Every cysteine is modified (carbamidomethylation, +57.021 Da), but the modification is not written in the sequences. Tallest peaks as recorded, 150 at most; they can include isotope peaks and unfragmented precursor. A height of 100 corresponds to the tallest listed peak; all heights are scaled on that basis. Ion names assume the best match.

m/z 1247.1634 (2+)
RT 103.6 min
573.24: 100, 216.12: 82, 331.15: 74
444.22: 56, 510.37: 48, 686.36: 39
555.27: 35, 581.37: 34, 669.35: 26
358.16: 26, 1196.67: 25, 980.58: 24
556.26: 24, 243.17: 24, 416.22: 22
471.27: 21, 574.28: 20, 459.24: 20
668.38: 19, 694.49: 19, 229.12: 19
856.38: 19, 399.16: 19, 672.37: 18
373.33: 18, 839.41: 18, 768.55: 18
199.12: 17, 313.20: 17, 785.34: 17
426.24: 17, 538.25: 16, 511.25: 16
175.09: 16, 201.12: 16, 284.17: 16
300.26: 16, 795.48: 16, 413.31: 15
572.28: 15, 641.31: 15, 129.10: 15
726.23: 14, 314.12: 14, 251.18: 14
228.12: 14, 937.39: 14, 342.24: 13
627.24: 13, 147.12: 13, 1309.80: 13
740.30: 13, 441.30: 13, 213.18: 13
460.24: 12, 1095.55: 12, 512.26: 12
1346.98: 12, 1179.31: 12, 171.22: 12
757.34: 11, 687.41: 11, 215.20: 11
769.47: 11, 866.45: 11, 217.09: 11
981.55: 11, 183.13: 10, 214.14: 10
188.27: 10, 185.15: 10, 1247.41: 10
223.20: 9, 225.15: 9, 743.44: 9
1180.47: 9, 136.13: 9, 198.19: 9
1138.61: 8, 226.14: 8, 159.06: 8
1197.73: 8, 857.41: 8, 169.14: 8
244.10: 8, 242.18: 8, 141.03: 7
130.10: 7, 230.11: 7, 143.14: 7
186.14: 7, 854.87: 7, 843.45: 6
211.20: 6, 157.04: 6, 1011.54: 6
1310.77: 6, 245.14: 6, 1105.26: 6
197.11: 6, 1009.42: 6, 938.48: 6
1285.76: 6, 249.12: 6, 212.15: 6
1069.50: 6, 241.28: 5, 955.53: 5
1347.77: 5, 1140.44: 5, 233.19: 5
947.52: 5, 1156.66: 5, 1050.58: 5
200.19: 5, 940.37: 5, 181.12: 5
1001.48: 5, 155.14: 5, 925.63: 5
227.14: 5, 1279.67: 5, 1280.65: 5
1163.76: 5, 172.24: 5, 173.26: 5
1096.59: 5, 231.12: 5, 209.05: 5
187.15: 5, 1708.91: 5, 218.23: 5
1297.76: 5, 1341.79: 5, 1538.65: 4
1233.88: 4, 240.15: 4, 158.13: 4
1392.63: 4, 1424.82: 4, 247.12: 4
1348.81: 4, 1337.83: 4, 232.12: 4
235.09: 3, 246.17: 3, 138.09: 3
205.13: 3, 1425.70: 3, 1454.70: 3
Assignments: 147.12 y(1) +K, 373.33 y(3) +LL, 510.37 y(4) +H, 581.37 y(5) +A, 694.49 y(6) +L, 795.48 y(7) +T, 866.45 y(8) +A, 980.58 y(9) +N, 1095.55 y(10) +D, 1196.67 y(11) +T, 1309.80 y(12) +L, 1424.82 y(13) +D, 1708.91 y(16) +AVN, 216.12 b(2) +NT, 331.15 b(3) +D, 444.22 b(4) +I, 573.24 b(5) +E, 686.36 b(6) +I, 785.34 b(7) +V, 856.38 b(8) +A, 955.53 b(9) +V, 1069.50 b(10) +N, 1297.76 b(12) +DL, 129.10 y(1)-H2O, 242.18 y(2)-H2O, 243.17 y(2)-NH3, 199.12 b(2)-NH3, 313.20 b(3)-H2O, 426.24 b(4)-H2O, 555.27 b(5)-H2O, 668.38 b(6)-H2O, 669.35 b(6)-NH3, 839.41 b(8)-NH3, 1279.67 b(12)-H2O, 416.22 a(4), 757.34 a(7), 511.25 y(4) isotope, 574.28 b(5) isotope, 687.41 b(6) isotope, 857.41 b(8) isotope, 981.55 y(9) isotope, 1096.59 y(10) isotope, 1197.73 y(11) isotope, 1310.77 y(12) isotope, 1425.70 y(13) isotope
Peptide: NTDIEIVAVNDLTDNATLAHLLK
ID confidence: near certain
Modified residues: none; Formula: C108H181N29O38; Neutral mass: 2492.312 Da

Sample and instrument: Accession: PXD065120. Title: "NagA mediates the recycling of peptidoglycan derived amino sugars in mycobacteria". Taxonomy: Mycolicibacterium smegmatis. Enzyme used for proteolysis: trypsin. MS/MS acquired on Orbitrap Fusion. Expect fragment mass errors of up to 0.5 m/z.